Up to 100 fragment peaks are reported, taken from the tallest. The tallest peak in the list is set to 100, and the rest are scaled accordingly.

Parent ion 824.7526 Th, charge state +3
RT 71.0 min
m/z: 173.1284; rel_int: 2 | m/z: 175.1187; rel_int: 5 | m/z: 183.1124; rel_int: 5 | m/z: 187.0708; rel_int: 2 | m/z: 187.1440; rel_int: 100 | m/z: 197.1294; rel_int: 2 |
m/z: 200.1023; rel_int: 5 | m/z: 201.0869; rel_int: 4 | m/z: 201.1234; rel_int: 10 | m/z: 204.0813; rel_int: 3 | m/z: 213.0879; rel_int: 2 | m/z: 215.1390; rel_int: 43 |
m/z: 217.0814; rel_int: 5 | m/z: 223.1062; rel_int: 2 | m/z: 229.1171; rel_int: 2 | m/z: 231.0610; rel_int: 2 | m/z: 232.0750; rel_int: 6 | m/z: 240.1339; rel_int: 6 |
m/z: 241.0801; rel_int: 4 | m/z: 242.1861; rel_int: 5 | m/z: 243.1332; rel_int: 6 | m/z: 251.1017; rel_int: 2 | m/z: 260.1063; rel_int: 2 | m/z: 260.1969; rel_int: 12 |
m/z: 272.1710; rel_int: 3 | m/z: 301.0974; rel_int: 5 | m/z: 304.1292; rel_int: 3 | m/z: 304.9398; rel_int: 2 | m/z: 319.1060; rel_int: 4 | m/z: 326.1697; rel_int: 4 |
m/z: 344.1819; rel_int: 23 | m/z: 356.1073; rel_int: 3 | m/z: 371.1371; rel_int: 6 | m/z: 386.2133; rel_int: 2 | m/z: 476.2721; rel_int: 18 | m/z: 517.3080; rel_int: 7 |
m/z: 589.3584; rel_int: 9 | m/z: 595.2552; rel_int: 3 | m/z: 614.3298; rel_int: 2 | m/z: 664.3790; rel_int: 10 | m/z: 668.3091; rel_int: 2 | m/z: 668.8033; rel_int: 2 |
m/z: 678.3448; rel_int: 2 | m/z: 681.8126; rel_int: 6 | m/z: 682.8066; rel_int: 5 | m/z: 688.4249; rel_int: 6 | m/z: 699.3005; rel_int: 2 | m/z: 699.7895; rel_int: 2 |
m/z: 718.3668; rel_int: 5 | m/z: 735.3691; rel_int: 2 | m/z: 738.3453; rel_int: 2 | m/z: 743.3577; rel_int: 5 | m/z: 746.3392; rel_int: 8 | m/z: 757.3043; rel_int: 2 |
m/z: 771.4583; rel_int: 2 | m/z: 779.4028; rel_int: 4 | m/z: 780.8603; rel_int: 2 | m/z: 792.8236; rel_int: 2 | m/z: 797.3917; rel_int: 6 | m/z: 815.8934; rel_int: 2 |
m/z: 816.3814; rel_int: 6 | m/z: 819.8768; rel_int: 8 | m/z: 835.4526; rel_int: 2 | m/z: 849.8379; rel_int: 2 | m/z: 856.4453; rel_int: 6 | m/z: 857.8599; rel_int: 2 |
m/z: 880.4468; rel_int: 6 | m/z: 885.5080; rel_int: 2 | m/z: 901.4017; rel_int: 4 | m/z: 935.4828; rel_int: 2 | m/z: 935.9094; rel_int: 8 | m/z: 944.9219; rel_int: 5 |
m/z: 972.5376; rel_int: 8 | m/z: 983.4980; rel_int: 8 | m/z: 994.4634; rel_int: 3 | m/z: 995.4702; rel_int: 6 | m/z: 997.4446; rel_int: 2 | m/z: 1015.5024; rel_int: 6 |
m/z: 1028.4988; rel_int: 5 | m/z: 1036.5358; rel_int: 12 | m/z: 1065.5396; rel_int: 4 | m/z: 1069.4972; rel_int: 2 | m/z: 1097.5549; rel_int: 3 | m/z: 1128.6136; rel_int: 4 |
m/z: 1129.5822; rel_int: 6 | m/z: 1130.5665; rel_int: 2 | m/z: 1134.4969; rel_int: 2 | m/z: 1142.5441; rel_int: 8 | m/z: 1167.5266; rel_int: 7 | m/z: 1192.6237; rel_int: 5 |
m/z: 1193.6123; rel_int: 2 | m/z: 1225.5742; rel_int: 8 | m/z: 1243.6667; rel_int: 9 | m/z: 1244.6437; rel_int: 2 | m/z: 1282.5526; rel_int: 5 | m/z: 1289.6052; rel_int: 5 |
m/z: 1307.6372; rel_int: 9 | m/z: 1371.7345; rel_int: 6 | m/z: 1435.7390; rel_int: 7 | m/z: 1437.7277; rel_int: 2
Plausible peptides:
1. TLEVC(cam)ASYLKDGVSNM(ox)VISEIK | confident
Elemental formula: C106H178N26O37S2; Calculated mass: 2471.2288 Da; Precursor error: +2.9 ppm; Bonds covered: 14 of 21; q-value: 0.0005; Organism: Dreissena polymorpha
Annotation: int IS-28 at 173.1284; int IS-18 at 183.1124; a2 at 187.1440; b2-18 at 197.1294; int IS at 201.1234; int C(cam)A-28 at 204.0813; b2 at 215.1390; int SE at 217.0814; int SY-28 at 223.1062; int EV at 229.1171; int C(cam)A at 232.0750; y2-18 at 242.1861; int LE at 243.1332; int SY at 251.1017; int VC(cam) at 260.1063; y2 at 260.1969; int C(cam)AS-18 at 301.0974; int C(cam)AS at 319.1060; b3-18 at 326.1697; b3 at 344.1819; y4 at 476.2721; y5 at 589.3584; y6 at 688.4249; y13(2+) at 718.3668; y7-64 at 771.4583; y7 at 835.4526; y15(2+) at 856.4453; y8-64 at 885.5080; y17(2+) at 935.4828; y9-64 at 972.5376; y18-64(2+) at 983.4980; y18(2+) at 1015.5024; y9 at 1036.5358; y11 at 1192.6237; y12 at 1307.6372; y13 at 1435.7390

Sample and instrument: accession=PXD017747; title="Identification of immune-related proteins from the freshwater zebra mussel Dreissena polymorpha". In terms of species, the sample is from Dreissena polymorpha. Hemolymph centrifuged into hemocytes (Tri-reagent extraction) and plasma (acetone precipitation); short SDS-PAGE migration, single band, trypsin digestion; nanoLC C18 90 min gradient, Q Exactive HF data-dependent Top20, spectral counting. Protein cleavage by trypsin. MS instrument: Q Exactive HF.